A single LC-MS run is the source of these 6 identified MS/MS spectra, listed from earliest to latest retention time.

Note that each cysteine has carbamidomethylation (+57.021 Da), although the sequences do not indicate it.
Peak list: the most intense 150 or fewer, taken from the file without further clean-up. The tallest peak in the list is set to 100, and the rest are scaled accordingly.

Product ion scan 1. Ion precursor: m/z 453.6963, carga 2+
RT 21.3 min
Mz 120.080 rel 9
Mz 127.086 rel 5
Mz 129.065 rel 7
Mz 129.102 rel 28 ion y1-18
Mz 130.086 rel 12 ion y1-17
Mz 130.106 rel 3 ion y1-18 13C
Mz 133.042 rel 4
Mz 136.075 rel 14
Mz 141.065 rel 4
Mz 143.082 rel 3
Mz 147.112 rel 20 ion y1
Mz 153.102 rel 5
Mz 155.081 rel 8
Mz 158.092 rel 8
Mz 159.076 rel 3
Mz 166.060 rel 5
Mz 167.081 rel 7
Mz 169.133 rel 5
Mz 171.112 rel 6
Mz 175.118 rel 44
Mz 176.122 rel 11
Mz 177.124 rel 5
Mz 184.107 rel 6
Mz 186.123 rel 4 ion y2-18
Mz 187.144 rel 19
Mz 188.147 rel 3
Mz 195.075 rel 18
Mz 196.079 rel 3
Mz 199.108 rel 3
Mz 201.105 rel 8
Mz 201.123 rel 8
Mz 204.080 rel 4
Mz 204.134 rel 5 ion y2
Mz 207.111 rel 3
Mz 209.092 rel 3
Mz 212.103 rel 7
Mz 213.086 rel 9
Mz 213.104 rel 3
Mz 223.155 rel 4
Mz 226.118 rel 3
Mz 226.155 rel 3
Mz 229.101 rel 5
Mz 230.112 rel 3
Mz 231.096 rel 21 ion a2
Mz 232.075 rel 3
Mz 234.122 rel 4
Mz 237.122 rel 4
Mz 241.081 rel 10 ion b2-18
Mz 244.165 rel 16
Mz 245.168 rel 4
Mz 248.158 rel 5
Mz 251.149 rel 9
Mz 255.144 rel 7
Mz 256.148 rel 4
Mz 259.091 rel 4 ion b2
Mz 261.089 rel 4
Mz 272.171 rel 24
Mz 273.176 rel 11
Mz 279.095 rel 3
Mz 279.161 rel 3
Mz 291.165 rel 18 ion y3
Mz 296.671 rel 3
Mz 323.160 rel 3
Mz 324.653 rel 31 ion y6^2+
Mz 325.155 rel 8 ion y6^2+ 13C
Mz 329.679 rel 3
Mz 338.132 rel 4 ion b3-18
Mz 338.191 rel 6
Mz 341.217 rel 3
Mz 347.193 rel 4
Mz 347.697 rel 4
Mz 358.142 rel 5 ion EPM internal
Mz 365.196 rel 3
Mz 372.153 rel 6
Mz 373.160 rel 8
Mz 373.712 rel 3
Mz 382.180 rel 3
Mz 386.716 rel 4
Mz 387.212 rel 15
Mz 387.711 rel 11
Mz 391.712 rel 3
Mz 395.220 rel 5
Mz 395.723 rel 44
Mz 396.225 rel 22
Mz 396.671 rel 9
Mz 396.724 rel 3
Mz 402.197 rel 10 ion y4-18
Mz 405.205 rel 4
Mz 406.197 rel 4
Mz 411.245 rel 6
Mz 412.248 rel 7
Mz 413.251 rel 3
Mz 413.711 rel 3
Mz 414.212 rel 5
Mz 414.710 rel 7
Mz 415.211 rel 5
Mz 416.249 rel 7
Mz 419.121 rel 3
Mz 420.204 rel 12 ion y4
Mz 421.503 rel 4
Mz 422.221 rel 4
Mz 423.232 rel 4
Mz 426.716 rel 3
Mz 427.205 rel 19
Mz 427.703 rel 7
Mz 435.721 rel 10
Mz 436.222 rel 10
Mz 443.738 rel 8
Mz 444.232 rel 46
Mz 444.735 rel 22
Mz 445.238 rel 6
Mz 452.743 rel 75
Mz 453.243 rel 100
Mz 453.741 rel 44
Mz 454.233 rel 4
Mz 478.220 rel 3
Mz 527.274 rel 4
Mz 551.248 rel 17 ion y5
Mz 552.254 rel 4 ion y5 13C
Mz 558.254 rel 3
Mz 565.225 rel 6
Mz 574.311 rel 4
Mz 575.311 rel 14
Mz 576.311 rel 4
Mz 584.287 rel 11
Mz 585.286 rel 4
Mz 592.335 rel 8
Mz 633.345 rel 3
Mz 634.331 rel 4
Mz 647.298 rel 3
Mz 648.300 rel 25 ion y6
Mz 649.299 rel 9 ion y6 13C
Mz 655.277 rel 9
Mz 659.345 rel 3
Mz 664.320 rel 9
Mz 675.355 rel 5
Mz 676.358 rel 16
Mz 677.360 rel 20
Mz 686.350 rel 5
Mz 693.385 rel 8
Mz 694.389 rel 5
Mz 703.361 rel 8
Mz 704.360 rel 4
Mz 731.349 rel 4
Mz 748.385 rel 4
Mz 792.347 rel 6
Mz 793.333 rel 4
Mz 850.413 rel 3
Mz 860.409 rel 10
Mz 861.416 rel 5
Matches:
1. EEPMESGK	99%
Molecular formula: C36H59N9O16S
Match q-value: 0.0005
Residues the ladder does not order: none

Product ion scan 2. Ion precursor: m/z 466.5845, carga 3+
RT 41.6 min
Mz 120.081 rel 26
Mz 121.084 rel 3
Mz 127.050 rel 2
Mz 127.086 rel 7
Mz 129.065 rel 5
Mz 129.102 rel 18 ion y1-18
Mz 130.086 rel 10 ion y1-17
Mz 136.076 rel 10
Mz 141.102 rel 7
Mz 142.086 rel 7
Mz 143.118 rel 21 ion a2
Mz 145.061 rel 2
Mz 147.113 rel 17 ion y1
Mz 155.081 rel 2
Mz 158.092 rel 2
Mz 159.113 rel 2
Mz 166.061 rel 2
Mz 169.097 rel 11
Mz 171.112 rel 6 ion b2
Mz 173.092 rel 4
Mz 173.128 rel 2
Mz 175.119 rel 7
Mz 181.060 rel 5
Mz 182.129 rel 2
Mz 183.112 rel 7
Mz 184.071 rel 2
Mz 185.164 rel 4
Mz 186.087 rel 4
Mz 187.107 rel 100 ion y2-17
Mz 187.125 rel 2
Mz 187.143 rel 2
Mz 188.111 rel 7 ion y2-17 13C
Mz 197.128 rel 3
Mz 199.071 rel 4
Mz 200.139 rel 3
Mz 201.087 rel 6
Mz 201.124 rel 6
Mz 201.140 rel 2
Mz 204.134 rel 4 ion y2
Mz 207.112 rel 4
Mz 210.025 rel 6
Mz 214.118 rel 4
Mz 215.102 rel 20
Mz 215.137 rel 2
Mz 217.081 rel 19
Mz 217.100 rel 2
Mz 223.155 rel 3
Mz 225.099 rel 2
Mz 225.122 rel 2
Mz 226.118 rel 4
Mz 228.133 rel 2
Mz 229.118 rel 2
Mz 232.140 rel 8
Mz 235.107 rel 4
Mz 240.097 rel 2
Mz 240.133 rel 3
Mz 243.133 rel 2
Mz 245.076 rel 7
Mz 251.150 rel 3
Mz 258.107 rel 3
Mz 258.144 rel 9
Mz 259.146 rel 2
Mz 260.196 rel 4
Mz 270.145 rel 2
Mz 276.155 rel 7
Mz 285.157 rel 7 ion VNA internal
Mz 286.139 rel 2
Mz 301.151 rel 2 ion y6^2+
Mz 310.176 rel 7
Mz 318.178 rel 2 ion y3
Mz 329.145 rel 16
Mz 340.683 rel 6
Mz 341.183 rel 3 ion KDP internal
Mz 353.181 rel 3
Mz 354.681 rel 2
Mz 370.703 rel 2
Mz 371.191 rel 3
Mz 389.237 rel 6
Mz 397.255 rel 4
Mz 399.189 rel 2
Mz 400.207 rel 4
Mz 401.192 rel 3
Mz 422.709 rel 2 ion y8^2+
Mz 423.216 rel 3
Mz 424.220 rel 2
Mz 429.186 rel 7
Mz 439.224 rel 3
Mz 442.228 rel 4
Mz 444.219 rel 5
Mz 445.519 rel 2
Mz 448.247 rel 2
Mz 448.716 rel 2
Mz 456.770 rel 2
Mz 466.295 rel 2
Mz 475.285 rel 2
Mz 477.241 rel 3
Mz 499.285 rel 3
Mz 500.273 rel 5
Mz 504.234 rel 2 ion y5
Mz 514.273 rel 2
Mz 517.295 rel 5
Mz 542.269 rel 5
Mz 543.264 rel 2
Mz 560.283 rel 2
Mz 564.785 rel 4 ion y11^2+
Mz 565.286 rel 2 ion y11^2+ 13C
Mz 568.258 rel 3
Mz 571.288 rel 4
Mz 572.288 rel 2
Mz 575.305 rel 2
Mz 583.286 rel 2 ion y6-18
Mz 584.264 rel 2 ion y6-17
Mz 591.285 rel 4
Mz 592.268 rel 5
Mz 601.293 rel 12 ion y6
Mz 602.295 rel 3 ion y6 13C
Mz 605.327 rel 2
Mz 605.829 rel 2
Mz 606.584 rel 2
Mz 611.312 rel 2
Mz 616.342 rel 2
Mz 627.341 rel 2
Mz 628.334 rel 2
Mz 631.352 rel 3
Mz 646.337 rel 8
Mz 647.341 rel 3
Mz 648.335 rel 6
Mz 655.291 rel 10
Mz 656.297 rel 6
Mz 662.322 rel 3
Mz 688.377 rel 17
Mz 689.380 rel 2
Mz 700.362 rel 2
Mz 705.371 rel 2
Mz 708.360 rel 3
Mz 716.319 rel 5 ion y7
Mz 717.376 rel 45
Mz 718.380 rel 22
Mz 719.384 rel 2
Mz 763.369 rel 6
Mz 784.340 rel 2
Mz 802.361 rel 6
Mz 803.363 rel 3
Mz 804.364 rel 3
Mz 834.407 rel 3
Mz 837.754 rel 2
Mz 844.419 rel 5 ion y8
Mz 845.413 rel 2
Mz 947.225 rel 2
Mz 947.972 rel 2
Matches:
1. GIVNAVKDPDANGK	99%
Molecular formula: C59H100N18O21
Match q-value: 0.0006
Residues the ladder does not order: G1-I2, N4-V6, D10-A11

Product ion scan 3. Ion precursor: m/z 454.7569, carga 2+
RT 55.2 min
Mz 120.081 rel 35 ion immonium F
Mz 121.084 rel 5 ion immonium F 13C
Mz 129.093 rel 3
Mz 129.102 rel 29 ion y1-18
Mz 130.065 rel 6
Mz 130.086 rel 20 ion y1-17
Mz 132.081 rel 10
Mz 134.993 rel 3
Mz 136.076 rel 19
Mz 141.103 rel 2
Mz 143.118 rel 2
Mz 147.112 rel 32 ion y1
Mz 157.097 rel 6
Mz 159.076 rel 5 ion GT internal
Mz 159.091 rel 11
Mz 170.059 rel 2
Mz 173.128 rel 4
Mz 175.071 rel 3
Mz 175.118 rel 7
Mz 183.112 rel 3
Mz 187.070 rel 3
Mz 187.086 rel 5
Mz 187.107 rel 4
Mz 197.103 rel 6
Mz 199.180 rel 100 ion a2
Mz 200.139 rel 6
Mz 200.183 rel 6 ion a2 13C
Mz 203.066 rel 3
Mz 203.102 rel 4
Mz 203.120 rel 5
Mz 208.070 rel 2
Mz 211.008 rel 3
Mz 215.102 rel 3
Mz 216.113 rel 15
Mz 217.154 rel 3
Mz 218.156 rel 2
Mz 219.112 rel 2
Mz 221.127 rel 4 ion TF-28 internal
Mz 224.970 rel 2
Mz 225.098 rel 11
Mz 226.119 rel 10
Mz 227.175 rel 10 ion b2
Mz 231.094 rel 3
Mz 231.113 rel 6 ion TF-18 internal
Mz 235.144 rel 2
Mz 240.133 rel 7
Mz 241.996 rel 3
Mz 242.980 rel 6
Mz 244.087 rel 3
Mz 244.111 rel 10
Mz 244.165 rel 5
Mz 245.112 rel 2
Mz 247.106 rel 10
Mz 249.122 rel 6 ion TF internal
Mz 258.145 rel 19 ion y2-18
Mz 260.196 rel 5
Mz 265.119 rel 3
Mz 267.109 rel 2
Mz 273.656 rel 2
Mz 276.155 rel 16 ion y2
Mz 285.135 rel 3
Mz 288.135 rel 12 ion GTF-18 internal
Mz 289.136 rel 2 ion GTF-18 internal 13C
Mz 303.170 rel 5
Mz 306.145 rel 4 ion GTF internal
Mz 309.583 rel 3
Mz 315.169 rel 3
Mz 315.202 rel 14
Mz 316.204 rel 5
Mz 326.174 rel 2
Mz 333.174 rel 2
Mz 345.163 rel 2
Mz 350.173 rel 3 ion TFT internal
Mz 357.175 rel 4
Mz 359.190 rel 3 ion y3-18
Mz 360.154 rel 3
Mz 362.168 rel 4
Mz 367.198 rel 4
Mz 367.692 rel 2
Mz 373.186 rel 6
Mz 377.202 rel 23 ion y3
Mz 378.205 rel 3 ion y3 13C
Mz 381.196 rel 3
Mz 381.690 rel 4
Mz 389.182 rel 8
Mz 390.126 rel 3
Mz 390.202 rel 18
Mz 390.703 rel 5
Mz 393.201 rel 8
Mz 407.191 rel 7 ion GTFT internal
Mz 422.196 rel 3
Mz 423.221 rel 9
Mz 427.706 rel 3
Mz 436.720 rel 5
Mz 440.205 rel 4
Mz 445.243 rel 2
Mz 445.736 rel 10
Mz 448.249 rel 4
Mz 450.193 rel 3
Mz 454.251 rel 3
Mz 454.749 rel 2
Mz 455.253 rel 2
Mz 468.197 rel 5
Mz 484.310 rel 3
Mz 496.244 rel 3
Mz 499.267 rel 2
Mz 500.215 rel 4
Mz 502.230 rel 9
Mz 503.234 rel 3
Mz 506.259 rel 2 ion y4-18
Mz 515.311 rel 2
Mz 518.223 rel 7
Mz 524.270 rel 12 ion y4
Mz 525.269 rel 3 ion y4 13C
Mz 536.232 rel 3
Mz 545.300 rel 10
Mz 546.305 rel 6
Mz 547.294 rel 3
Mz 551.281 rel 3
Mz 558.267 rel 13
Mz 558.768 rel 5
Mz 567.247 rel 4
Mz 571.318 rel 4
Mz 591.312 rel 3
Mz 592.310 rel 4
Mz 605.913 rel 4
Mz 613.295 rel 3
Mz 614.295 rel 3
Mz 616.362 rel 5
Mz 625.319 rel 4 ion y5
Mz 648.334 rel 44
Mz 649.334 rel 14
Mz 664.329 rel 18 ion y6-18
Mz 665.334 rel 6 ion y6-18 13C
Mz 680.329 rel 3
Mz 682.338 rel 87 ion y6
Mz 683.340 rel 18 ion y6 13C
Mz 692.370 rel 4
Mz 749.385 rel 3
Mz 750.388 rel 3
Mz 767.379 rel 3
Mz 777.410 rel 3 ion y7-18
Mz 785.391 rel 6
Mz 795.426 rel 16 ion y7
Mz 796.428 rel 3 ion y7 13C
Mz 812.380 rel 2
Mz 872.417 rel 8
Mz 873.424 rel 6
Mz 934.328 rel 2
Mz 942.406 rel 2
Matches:
1. LIGTFTEK	99%
Molecular formula: C42H69N9O13
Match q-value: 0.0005
Residues the ladder does not order: none

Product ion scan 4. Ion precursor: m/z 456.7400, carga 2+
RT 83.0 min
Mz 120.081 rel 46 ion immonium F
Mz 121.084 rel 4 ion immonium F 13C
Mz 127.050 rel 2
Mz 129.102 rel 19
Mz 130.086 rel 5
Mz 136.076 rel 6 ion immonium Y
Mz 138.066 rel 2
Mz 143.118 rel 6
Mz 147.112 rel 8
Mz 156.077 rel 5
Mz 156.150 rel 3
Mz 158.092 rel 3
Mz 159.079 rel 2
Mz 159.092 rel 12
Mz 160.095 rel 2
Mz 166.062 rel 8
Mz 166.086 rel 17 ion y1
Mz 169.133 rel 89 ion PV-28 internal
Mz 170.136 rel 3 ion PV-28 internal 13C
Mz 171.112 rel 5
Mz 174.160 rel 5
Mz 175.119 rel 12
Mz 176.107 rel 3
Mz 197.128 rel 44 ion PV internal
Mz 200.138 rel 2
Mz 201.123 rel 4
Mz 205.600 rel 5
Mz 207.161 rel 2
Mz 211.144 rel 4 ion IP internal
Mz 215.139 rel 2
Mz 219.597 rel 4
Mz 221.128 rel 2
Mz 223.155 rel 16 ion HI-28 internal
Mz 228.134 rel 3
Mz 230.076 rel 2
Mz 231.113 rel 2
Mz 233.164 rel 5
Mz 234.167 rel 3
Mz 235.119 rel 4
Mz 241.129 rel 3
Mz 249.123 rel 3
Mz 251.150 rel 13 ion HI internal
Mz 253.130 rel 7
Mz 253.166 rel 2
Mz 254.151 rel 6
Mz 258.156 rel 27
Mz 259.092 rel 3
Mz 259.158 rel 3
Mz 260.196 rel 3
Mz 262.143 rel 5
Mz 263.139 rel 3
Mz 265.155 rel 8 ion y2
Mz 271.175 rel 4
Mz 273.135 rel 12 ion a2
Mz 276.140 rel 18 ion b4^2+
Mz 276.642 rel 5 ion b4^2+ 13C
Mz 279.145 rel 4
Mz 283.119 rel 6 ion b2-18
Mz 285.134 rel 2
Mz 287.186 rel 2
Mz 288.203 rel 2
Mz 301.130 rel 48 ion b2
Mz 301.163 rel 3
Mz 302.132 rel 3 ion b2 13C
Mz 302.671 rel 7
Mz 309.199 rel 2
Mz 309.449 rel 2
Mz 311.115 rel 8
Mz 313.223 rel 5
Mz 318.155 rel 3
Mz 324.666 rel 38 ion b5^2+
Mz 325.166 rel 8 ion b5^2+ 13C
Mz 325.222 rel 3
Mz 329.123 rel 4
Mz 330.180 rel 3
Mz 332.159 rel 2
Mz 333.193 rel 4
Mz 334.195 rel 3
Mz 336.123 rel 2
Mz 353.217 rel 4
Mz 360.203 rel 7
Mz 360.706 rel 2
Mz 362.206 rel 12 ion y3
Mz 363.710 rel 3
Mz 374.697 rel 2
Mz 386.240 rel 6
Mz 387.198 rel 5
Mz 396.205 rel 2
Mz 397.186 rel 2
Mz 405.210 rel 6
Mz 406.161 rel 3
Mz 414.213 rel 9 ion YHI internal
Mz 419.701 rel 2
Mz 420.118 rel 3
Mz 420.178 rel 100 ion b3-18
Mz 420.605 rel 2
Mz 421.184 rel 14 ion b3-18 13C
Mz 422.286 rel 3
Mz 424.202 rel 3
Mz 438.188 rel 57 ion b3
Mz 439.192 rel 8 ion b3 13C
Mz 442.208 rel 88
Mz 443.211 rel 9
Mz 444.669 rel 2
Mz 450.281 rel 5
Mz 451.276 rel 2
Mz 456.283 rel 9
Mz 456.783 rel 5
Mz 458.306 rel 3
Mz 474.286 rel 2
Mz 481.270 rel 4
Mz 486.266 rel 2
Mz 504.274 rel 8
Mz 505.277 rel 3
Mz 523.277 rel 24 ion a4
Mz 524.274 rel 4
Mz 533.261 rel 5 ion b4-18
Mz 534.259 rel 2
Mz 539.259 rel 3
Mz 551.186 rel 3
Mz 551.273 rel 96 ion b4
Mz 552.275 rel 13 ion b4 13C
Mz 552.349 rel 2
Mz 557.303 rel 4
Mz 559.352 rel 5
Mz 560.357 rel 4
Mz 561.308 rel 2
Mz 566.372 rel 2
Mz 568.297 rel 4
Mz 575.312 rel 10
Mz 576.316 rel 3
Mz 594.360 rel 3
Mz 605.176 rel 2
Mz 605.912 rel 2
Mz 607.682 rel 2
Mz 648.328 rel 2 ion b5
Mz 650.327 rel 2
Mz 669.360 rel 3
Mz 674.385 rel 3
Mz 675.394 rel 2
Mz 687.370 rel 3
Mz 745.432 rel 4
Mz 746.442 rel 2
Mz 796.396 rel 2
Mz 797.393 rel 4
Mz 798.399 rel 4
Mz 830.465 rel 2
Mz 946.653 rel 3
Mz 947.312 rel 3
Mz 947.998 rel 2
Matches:
1. HYHIPVF	99%
Molecular formula: C46H61N11O9
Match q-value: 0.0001
Residues the ladder does not order: H1-Y2

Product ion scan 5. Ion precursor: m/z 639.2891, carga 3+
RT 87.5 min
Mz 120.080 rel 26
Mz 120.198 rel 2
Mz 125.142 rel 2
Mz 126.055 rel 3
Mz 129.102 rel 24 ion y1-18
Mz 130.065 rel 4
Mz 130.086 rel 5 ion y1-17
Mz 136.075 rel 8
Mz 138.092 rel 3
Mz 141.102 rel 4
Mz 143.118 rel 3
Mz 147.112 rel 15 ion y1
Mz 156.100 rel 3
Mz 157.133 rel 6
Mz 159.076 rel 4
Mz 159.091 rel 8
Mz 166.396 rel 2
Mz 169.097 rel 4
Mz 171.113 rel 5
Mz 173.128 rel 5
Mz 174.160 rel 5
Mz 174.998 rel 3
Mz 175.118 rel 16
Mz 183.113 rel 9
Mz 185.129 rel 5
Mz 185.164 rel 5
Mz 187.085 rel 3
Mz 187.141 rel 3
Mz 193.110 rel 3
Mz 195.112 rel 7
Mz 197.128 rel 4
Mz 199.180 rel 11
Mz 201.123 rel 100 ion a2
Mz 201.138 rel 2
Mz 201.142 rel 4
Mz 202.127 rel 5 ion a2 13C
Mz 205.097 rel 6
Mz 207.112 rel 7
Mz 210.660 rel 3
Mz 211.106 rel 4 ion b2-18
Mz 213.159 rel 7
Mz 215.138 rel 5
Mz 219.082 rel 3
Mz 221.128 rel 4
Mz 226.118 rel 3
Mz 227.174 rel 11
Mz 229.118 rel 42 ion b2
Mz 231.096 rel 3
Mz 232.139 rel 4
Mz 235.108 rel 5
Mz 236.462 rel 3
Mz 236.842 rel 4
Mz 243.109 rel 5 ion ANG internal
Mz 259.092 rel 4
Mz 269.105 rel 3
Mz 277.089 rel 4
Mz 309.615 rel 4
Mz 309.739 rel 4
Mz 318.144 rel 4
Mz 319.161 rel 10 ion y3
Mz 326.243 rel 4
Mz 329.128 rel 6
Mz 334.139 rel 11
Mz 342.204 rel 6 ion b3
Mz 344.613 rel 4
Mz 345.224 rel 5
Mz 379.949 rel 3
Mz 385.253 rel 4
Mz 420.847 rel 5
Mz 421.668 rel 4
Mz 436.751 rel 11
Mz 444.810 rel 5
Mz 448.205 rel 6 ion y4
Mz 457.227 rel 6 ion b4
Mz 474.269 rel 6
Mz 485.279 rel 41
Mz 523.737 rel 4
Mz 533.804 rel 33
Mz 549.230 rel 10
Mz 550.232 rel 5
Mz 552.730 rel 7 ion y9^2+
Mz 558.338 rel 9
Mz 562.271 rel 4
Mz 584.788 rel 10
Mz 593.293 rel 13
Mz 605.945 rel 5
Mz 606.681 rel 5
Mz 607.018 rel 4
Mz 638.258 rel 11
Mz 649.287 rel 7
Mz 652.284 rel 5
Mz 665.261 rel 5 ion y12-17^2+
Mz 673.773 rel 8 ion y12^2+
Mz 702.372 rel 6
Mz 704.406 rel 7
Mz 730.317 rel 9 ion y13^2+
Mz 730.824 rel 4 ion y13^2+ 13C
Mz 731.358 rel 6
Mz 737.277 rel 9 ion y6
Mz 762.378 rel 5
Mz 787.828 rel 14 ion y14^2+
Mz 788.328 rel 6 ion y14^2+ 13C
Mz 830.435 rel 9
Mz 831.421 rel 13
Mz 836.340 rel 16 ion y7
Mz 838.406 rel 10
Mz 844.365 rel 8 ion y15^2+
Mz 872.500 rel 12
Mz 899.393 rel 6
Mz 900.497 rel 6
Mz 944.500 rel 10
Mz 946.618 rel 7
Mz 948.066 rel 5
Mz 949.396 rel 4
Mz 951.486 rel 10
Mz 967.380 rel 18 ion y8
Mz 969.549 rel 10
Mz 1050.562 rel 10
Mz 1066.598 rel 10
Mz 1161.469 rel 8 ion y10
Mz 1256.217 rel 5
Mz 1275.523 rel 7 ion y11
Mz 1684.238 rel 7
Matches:
1. DLLDIANGHMVCEEGDK	99%
Molecular formula: C78H126N22O30S2
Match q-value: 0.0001
Residues the ladder does not order: D1-L2, C12-E13, G15-D16

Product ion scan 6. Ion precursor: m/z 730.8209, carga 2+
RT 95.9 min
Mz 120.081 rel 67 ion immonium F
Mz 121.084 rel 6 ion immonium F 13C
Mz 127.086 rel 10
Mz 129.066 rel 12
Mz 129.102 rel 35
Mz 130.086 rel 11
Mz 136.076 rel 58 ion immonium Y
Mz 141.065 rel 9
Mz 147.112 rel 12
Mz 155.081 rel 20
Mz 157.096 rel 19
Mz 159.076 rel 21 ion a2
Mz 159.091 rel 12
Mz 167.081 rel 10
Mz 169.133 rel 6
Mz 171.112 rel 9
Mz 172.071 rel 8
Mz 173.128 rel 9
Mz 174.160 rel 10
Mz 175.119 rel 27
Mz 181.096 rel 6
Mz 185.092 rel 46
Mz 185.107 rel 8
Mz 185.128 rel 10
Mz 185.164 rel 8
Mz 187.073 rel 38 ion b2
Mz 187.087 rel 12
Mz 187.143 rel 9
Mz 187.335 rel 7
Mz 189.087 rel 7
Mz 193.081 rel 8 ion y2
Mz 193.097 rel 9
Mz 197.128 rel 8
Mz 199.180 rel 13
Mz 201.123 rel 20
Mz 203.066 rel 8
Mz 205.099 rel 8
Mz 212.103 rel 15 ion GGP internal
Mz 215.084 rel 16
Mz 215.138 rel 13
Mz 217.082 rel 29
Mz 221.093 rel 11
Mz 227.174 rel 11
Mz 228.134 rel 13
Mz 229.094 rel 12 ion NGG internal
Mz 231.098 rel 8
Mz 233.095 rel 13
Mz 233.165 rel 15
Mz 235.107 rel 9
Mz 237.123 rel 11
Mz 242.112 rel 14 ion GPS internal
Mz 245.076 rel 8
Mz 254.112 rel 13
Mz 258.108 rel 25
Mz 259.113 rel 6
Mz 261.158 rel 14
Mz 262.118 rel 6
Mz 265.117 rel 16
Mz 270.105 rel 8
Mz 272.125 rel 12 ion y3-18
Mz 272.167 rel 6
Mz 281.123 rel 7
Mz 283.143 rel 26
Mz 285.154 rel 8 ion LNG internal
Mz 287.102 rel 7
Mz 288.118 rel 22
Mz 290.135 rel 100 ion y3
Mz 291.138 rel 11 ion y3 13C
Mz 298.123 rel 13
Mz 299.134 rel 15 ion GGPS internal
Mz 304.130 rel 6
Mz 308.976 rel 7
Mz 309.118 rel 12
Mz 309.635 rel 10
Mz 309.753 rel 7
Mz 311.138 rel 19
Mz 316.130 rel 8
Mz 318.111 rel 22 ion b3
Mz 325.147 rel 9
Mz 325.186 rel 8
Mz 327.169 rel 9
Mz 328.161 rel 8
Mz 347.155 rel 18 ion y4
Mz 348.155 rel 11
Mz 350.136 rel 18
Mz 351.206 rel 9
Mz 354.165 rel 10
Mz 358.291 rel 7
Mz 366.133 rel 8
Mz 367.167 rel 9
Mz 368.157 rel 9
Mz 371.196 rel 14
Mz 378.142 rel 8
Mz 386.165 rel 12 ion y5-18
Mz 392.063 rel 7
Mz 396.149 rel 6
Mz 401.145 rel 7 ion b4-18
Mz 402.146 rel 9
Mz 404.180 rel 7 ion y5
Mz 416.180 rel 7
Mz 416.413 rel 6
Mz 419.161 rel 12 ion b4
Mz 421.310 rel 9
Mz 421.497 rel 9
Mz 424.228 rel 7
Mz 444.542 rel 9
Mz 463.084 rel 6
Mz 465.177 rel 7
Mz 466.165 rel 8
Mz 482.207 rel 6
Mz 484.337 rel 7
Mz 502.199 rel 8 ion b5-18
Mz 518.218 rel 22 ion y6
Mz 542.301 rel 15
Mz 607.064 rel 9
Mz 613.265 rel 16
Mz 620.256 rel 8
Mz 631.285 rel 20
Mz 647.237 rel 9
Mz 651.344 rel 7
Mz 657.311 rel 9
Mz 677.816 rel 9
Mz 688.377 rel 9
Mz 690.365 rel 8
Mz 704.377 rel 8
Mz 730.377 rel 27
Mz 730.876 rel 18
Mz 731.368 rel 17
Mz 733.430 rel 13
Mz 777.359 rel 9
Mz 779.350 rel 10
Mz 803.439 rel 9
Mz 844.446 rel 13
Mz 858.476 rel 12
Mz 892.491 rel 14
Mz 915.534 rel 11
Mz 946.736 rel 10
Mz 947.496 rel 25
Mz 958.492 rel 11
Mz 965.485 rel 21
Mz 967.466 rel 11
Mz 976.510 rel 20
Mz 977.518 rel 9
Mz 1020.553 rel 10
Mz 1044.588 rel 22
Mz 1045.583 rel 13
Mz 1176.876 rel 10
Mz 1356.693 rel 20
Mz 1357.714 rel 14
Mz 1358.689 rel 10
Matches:
1. GEMTTYFLNGGPSS	90%
Molecular formula: C63H93N15O23S
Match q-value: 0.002
Residues the ladder does not order: G1-E2, T5-L8

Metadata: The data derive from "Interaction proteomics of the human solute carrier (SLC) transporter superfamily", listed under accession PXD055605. Organism(s): Homo sapiens. Doxycycline-induced (1 µg/mL, 24 h) tagged SLC in HEK 293 cells; NP-40 lysis, StrepTactin pulldown, SDS elution, SP3 trypsin/Lys-C digestion, C18 stage-tip; label-free nano-LC-MS/MS on Q Exactive with 50 cm C18 column. Conditions of this sample: strain: HEK 293 Jump In T-REx; material: cells; genotype: overexpression of strep-HA-tagged SLC15A3; treatment: doxycycline induction; dose: 1 µg/mL doxycycline; time: 24 h induction; medium: high-glucose DMEM with 10% FBS; extract: StrepTactin affinity purification. The peptides come from proteins digested with trypsin. Acquired on Q Exactive with HCD.